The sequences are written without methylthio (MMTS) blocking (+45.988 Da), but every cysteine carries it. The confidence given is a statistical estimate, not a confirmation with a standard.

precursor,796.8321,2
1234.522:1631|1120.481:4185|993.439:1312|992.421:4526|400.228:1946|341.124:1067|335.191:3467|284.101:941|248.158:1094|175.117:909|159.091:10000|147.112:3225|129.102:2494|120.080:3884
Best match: GDWNGAGCHTNVSTK - fairly confident, 90%
PTMs: only the fixed ones; Elemental formula: C64H97N21O23S2; Calculated mass: 1591.6508 Da; Mass error: -0.7 ppm; Intensity explained: 78%; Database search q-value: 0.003; Protein match: Glutamine synthetase (GLN1, P32288); Precursor neutral mass: 1591.650 Da; Order taken from the database: G1-W3, G5-A6, G7-V12
What each peak is:
147.112 → y1
248.158 → y2
335.191 → y3
992.421 → y9
1120.481 → y11
1234.522 → y12
129.102 → y1-H2O
341.124 → b3-H2O
159.091 → Imm-W

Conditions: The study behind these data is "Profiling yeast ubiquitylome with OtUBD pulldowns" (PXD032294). This one is from Saccharomyces cerevisiae. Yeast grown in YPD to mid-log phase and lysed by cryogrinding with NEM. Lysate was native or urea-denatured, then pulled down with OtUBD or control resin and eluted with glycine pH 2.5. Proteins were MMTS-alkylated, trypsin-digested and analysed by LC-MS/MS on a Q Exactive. Recorded for this sample: material: whole cell lysate, affinity pulldown eluate; medium: YPD; time: mid-exponential phase. Proteins were subjected to digestion with trypsin. Mass spectrometer used: Q Exactive.